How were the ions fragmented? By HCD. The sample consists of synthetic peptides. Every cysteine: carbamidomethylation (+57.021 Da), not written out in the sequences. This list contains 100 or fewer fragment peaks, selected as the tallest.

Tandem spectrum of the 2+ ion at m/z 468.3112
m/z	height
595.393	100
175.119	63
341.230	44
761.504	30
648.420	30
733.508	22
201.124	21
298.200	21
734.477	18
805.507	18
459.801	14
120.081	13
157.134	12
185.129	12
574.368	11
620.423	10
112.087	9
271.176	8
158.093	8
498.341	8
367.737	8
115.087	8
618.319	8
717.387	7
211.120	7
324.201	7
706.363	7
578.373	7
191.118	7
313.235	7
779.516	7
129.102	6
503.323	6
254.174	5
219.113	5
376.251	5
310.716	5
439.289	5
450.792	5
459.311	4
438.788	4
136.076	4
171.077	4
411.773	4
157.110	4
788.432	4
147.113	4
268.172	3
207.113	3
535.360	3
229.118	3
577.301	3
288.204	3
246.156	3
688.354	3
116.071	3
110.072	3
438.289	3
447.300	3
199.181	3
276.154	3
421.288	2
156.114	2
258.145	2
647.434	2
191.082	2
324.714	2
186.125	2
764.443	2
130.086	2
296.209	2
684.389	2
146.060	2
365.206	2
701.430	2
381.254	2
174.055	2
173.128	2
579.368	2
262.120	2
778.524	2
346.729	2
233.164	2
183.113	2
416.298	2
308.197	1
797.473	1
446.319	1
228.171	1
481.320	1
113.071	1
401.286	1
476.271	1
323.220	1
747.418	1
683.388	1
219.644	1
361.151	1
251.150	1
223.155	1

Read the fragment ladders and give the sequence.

With a charge of 2+, the precursor at m/z 468.3112 amounts to 934.608 Da as a neutral molecule.

y series read C-terminus first; origin at water plus a proton (19.018):
y1 175.119: +156.101 = R
y2 288.204: +113.085 = L/I
y3 401.286: +113.082 = L/I
y4 498.341: +97.055 = P
y5 595.393: +97.052 = P
Between the last y ion and the whole peptide (MH+): 340.22 = a stretch that the mass alone does not identify

b ions in order from the N-terminus, measured from a proton (1.007):
b2 185.129: +184.122 = a gap consistent with A + L/I
b3 341.230: +156.101 = R
b ion 648.420: +307.190 = a stretch that the mass alone does not identify
b ion 761.504: +113.084 = L/I
Last b -> MH+ - H2O (whole peptide): 156.10 = R

That gives {184.122}RPPLLR; these steps do not settle the rest. Read L as L or I.

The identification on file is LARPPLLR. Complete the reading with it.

184.122: LA, 184.121 by calculation
Peptide mass: 934.608 Da (calculated).

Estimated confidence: secure, 99%
What each peak is: y1 175.12, y2 288.20, y3 401.29, y4 498.34, y5 595.39, y5^2+ 298.20, y6^2+ 376.25, y7^2+ 411.77, b2 185.13, b3 341.23, b4^2+ 219.64, b5^2+ 268.17, b6 648.42, b6^2+ 324.71, b7 761.50, b7^2+ 381.25, y1-H2O 157.11, y1-NH3 158.09, y2-NH3 271.18, y6-NH3^2+ 367.74, y7-NH3 805.51, b3-H2O 323.22, b3-NH3 324.20, a2 157.13, a3 313.24, a6 620.42, a7 733.51, prec-H2O^2+ 459.31, prec-NH3^2+ 459.80, int(PPL) 308.20, imm R-NH3 112.09